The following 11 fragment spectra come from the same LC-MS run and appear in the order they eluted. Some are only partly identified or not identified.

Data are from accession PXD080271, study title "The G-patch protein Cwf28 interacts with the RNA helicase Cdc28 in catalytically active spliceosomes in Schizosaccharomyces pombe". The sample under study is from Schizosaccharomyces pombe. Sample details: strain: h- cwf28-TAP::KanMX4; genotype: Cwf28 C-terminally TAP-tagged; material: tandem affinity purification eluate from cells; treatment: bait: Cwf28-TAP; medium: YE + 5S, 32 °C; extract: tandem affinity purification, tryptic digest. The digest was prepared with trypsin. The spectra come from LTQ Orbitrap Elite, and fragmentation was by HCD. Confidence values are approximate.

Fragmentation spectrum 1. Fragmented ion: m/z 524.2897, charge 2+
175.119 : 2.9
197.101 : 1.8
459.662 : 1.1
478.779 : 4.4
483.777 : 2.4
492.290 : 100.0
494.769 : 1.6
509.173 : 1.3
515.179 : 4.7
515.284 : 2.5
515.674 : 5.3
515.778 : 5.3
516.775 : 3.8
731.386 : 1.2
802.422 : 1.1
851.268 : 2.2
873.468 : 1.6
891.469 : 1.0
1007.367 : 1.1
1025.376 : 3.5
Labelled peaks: 175.12 is y1+ +R, 891.47 is y9+, 731.39 is b7+, 802.42 is b8+ +A, 873.47 is b9+ +A, 492.29 is precursor-CH4SO++, 515.28 is precursor-H2O++, 515.78 is precursor-NH3++
Top candidate: RVAAM[+15.9949]SVAAR - 0.90
PTMs: oxidation on M5 | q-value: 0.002 | From protein: Pre-mRNA-splicing factor ATP-dependent RNA helicase-like protein cdc28 (cdc28, Q10752) | Residues the ladder does not order: V2-V7

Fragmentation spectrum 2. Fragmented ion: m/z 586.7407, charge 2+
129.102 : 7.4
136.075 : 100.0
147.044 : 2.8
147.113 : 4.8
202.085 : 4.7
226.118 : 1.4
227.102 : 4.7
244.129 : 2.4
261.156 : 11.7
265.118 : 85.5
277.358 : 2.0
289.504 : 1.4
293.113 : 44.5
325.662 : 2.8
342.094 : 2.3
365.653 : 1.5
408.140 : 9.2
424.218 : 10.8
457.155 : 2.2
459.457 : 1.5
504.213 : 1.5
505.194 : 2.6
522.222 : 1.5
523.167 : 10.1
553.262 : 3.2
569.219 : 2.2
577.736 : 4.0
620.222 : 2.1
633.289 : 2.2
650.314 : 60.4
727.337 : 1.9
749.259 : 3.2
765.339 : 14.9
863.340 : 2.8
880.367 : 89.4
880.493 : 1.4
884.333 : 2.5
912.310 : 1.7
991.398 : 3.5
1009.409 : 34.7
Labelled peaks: 147.11 is y1+ +K, 261.16 is y2+ +N, 424.22 is y3+ +Y, 553.26 is y4+ +E, 650.31 is y5+ +P, 325.66 is y5++, 765.34 is y6+ +D, 880.37 is y7+ +D, 1009.41 is y8+ +E, 293.11 is b2+ +YE, 408.14 is b3+ +D, 523.17 is b4+ +D, 620.22 is b5+ +P, 749.26 is b6+ +E, 129.10 is y1-H2O+, 244.13 is y2-NH3+, 633.29 is y5-NH3+, 863.34 is y7-NH3+, 991.40 is y8-H2O+, 265.12 is a2+, 577.74 is precursor-H2O++, 227.10 is internal PE, 457.16 is internal EDDP, 505.19 is internal DPEY, 136.08 is imm Y
Top candidate: YEDDPEYNK - 0.99
PTMs: none | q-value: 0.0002 | From protein: Pre-mRNA-splicing factor cwf26 (cwf26, O94417) | Residues the ladder does not order: none

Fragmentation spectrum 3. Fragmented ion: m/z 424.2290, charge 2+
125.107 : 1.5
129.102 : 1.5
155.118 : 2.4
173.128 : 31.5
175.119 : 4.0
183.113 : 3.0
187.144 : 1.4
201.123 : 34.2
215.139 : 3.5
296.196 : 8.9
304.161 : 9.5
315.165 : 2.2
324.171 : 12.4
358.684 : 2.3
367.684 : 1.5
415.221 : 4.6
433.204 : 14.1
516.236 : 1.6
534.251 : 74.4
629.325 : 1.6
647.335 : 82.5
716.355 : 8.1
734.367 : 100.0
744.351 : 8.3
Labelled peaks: 175.12 is y1+ +R, 304.16 is y2+ +E, 433.20 is y3+ +E, 534.25 is y4+ +T, 647.34 is y5+ +I, 324.17 is y5++, 734.37 is y6+ +S, 367.68 is y6++, 201.12 is b2+ +LS, 516.24 is y4-H2O+, 629.33 is y5-H2O+, 315.17 is y5-H2O++, 716.36 is y6-H2O+, 358.68 is y6-H2O++, 183.11 is b2-H2O+, 296.20 is b3-H2O+, 173.13 is a2+, 415.22 is precursor-H2O++, 187.14 is internal IT-CO, 215.14 is internal IT
Top candidate: LSITEER - 0.99
PTMs: none | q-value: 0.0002 | Residues the ladder does not order: none

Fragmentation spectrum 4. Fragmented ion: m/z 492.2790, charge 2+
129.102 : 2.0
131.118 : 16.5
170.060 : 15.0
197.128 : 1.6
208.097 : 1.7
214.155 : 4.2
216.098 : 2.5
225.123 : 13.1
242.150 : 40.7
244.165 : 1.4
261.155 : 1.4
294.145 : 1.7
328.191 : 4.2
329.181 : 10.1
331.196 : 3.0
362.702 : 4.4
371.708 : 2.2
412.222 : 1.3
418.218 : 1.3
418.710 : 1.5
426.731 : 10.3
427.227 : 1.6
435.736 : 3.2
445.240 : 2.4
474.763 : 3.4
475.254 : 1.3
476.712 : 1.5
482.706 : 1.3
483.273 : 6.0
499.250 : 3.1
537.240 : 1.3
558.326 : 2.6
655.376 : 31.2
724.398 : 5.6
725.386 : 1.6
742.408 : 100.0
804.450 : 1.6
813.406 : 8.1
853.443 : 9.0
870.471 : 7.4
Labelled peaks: 244.17 is y2+ +PK, 331.20 is y3+ +S, 445.24 is y4+ +N, 558.33 is y5+ +L, 655.38 is y6+ +P, 328.19 is y6++, 742.41 is y7+ +S, 371.71 is y7++, 870.47 is y8+ +Q, 435.74 is y8++, 242.15 is b2+ +LQ, 329.18 is b3+ +S, 129.10 is y1-H2O+, 427.23 is y4-H2O+, 724.40 is y7-H2O+, 725.39 is y7-NH3+, 362.70 is y7-H2O++, 853.44 is y8-NH3+, 426.73 is y8-H2O++, 225.12 is b2-NH3+, 214.16 is a2+, 483.27 is precursor-H2O++, 216.10 is internal QS, 412.22 is internal SPLN
Top candidate: LQSPLNSPK - 0.99
PTMs: none | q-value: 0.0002 | From protein: RNA-binding post-transcriptional regulator cip1 (cip1, O42923) | Residues the ladder does not order: P8-K9

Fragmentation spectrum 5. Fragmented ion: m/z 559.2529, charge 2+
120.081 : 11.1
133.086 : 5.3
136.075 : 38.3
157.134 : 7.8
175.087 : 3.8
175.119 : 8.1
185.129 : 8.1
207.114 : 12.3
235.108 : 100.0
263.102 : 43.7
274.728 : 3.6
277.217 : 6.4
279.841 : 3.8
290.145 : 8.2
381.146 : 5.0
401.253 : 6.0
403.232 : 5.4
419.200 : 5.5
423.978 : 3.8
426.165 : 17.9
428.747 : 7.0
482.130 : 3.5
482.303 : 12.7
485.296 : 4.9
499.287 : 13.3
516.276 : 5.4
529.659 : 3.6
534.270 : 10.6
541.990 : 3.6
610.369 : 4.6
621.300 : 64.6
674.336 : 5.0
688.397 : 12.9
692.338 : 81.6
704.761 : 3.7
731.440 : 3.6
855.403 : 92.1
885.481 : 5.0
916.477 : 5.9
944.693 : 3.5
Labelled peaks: 175.12 is y1+ +R, 290.15 is y2+ +D, 403.23 is y3+ +L, 534.27 is y4+ +M, 621.30 is y5+ +S, 692.34 is y6+ +A, 855.40 is y7+ +Y, 263.10 is b2+ +DF, 426.17 is b3+ +Y, 419.20 is y7-H2O++, 235.11 is a2+, 120.08 is imm F, 136.08 is imm Y
Top candidate: DFYASMLDR - 0.99
PTMs: none | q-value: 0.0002 | From protein: Nuclear speckle splicing regulatory protein 1 homolog (SPAC29A4.06c, O14009) | Residues the ladder does not order: D1-F2

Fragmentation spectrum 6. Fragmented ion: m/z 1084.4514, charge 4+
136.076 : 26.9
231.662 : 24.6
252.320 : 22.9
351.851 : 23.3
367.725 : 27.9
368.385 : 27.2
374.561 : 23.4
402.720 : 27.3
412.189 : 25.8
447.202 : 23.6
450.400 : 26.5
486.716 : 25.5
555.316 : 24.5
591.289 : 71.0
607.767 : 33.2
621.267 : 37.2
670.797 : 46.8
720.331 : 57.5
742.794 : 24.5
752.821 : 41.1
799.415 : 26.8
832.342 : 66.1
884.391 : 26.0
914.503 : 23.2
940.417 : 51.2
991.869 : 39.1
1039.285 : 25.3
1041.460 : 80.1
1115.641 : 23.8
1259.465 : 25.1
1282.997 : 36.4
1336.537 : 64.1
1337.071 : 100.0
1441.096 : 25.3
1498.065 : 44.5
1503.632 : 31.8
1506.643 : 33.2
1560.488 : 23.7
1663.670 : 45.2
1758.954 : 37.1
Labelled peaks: 591.29 is y5+, 720.33 is y6+ +E, 940.42 is y8+ +GY, 1041.46 is y9+ +T, 1336.54 is y24++, 621.27 is b11++, 670.80 is b12++ +V, 1503.63 is b13+ +Y, 1663.67 is b14+ +C[+57.0215], 832.34 is b14++, 1283.00 is b23++, 136.08 is imm Y
Top candidate: C[+57.0215]PHIAMTGNVC[+57.0215]VYC[+57.0215]PGGPDSDFEYSTQSYTGYEPTSMR - 0.60; or another sequence or form - 0.40

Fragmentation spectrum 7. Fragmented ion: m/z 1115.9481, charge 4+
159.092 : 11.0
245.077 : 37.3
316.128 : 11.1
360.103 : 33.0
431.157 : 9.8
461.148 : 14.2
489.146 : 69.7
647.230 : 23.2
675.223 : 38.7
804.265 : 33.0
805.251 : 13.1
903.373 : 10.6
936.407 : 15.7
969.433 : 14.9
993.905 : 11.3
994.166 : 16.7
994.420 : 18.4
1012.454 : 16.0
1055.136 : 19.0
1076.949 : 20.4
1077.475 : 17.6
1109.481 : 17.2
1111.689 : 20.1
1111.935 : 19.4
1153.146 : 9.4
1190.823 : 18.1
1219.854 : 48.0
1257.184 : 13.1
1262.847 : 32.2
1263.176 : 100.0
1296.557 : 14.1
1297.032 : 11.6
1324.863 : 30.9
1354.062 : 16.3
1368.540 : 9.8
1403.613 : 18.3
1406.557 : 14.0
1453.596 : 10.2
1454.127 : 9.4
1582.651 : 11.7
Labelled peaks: 1296.56 is y10+, 1076.95 is y18++, 1354.06 is y24++, 1403.61 is y25++ +V, 1055.14 is y28+++ +EEV, 1109.48 is y29+++ +Y, 1190.82 is y31+++ +DE, 1219.85 is y32+++ +S, 1262.85 is y33+++ +E, 1324.86 is y34+++ +W, 245.08 is b2+ +DE, 360.10 is b3+ +D, 489.15 is b4+ +E, 675.22 is b5+ +W, 804.27 is b6+ +E, 461.15 is a4+, 647.23 is a5+, 1111.69 is precursor-NH3++++, 316.13 is internal EW, 431.16 is internal DEW, 159.09 is imm W, 1111.94 is precursor-NH3++++ isotope, 1263.18 is y33+++ isotope
Top candidate: DEDEWESDEYEEVVDGSASHPIEEDSVSTDFQNHDYEK - 0.90
PTMs: none | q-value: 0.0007 | From protein: Pre-mRNA-splicing factor ATP-dependent RNA helicase-like protein cdc28 (cdc28, Q10752) | Residues the ladder does not order: D1-E2, D8-E9, E11-V13, D15-H20, P21-S28, T29-K38

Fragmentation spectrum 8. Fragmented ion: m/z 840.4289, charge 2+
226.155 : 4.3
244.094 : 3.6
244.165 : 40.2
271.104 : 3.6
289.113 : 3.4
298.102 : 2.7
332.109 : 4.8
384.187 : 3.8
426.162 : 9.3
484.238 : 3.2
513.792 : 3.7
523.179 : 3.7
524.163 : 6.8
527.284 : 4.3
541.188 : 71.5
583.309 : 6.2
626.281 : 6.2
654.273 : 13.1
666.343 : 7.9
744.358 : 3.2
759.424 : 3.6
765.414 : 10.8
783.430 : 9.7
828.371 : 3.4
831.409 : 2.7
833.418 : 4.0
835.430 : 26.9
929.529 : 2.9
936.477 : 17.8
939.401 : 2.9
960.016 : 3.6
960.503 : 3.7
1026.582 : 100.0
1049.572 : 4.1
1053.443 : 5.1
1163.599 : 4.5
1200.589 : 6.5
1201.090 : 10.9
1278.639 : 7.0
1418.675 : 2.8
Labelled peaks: 244.17 is y2+ +PK, 759.42 is y7+, 929.53 is y9+ +GL, 1026.58 is y10+ +P, 513.79 is y10++, 298.10 is b3+ +[-17.0265]-QGE, 426.16 is b4+ +Q, 541.19 is b5+ +D, 654.27 is b6+ +I, 226.16 is y2-H2O+, 523.18 is b5-H2O+, 524.16 is b5-NH3+, 1418.68 is b14-H2O+, 626.28 is a6+, 244.09 is internal QD, 484.24 is internal PGLTD, 583.31 is internal PGLTDV
Top candidate: [-17.0265]-QGEQDIPGLTDVTVPK - 0.90
PTMs: cyclisation to pyroglutamate on the N-terminus | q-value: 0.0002 | Residues the ladder does not order: Q1-E3, G8-L9, T10-V14, P15-K16

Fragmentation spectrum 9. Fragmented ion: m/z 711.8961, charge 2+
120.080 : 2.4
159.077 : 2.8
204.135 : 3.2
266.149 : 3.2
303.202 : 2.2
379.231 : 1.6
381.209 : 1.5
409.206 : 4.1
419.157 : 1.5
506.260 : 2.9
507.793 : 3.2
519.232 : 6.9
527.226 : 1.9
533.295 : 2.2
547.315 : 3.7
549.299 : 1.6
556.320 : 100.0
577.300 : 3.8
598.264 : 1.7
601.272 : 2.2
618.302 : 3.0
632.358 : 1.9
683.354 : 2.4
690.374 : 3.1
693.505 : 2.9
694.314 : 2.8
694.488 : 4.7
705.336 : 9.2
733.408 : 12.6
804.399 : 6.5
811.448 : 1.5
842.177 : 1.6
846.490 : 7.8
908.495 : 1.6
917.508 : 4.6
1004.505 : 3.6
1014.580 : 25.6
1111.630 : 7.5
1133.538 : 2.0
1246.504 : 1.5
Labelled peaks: 204.14 is y2+ +GK, 303.20 is y3+ +V, 533.30 is y5+ +TE, 632.36 is y6+ +V, 733.41 is y7+ +T, 846.49 is y8+ +L, 1014.58 is y10+ +PA, 507.79 is y10++, 1111.63 is y11+ +P, 556.32 is y11++, 409.21 is b4+, 506.26 is b5+ +P, 577.30 is b6+ +A, 690.37 is b7+ +L, 547.32 is y11-H2O++, 381.21 is a4+, 549.30 is a6+, 266.15 is internal PPA, 379.23 is internal LPPA
Top candidate: [-17.0265]-QSLPPALTVTEVGK - 0.99
PTMs: cyclisation to pyroglutamate on the N-terminus | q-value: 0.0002 | From protein: Large ribosomal subunit protein eL38B (rpl3802, Q09900) | Residues the ladder does not order: Q1-L3, T10-E11, G13-K14

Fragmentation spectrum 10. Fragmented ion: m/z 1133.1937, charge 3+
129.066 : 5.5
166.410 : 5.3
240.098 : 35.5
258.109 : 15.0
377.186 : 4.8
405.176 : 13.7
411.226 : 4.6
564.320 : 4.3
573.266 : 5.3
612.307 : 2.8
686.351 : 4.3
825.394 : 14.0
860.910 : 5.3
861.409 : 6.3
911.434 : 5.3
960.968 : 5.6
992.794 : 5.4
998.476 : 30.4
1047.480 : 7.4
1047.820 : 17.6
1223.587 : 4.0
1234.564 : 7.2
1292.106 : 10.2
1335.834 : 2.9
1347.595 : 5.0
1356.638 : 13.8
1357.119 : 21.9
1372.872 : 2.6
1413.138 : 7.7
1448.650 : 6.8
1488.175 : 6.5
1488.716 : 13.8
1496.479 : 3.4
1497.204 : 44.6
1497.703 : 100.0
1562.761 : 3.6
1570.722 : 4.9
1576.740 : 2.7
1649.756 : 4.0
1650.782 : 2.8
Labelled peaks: 564.32 is y4+, 1223.59 is y10+, 612.31 is y10++, 1649.76 is y14+, 825.39 is y14++, 860.91 is y15++ +A, 911.43 is y16++ +T, 960.97 is y17++ +V, 1234.56 is y22++, 1292.11 is y23++ +D, 1356.64 is y24++ +E, 1413.14 is y25++ +L, 1448.65 is y26++ +A, 1497.20 is y27++ +P, 998.48 is y27+++, 1570.72 is y28++ +F, 258.11 is b2+ +[+42.0106]-SQ, 405.18 is b3+ +F, 573.27 is b5+ +PA, 686.35 is b6+ +L, 1576.74 is b14+, 1347.60 is y24-H2O++, 1488.18 is y27-H2O++, 1488.72 is y27-NH3++, 240.10 is b2-H2O+, 377.19 is a3+, 411.23 is internal PALE, 861.41 is y15++ isotope, 1497.70 is y27++ isotope
Top candidate: [+42.0106]-SQFPALEDFDDGLVTAPVDDSKNNTDFLER - 0.90
PTMs: acetylation on the N-terminus | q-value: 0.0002 | From protein: Clathrin light chain (clc1, Q9USP6) | Residues the ladder does not order: S1-Q2, F9-L13, P17-D20, S21-D26, F27-R30

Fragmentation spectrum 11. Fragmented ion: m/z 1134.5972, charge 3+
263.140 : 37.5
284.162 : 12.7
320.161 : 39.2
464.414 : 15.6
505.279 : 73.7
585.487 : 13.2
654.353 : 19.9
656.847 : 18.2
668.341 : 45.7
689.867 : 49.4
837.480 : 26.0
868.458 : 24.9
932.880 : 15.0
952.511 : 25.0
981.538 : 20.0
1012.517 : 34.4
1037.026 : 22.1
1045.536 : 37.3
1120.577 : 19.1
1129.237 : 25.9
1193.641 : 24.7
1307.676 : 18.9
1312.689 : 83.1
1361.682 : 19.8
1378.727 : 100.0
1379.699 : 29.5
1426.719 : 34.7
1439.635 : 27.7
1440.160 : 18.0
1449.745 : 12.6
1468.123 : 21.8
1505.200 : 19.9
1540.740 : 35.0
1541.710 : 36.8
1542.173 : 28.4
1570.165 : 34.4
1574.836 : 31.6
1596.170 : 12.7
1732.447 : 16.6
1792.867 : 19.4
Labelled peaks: 505.28 is y4+, 668.34 is y5+ +Y, 868.46 is y7+ +SL, 981.54 is y8+ +I, 1312.69 is y11+ +PSF, 656.85 is y11++, 1426.72 is y12+ +N, 1540.74 is y13+ +N, 1012.52 is y18++, 837.48 is b8+, 952.51 is b9+ +D, 1193.64 is b11+ +LQ, 1307.68 is b12+ +N, 1378.73 is b13+ +A, 1574.84 is b15+ +PV, 1361.68 is b13-NH3+
Top candidate: FPAPTPLLDLQNAPVSSLNNPSFISLYPNFK - 0.90
PTMs: none | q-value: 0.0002 | From protein: Pre-mRNA-splicing factor brr2 (brr2, Q9UT24) | Residues the ladder does not order: F1-L8, L10-Q11, P14-V15, S16-L18, P21-F23, S25-L26, P28-K31